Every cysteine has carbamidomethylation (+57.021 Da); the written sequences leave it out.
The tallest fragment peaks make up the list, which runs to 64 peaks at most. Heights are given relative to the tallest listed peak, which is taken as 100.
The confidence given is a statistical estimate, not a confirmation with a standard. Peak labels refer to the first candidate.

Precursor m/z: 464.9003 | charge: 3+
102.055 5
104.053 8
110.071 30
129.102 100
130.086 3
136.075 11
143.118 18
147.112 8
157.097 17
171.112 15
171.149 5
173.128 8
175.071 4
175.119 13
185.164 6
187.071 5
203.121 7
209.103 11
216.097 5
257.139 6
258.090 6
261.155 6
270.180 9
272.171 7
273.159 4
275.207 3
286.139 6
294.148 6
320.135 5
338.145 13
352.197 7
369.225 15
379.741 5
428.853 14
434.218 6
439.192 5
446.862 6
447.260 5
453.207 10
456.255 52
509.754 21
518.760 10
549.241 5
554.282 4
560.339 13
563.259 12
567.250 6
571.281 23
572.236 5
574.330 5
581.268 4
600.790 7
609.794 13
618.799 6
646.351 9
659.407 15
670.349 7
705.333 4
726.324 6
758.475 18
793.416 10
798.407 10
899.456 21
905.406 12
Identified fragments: y1 175.119; y2 272.171; y3 369.225; y4 456.255; y5 571.281; y6 670.349; y7 798.407; y8 899.456; y9²⁺ 518.760; y10²⁺ 554.282; y11²⁺ 618.799; b2 157.097; b3 286.139; b12²⁺ 609.794; y3-NH3 352.197; y9-H2O²⁺ 509.754; b7-H2O 705.333; b12-H2O²⁺ 600.790; a2 129.102; internal AH 209.103; internal EAH-H2O 320.135; internal EAH 338.145; internal EAHT 439.192; E immonium 102.055; H immonium 110.071
Peptide call: GVEAHTQVDSPPR
Confidence in the match: confident
Other candidates: none in contention
Molecular formula: C58H93N19O21 | Calculated mass: 1391.6793 Da | Share of listed intensity explained: 57% | Backbone bonds with an ion: 11 of 12 | Residues the ladder does not order: G1-V2

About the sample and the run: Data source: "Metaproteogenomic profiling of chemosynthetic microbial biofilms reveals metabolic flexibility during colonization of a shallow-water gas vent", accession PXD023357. Experimental condition: organism: microbial mat metagenome (Epsilon- and Gammaproteobacteria); material: filamentous microbial biofilm; setting: shallow-water marine gas vent, about 3 m depth; extract: total protein, Laemmli buffer and urea, in-gel trypsin digest; method: label-free nanoLC-MS/MS, C18, Q Exactive HF, data-dependent acquisition. Enzyme used for proteolysis: trypsin.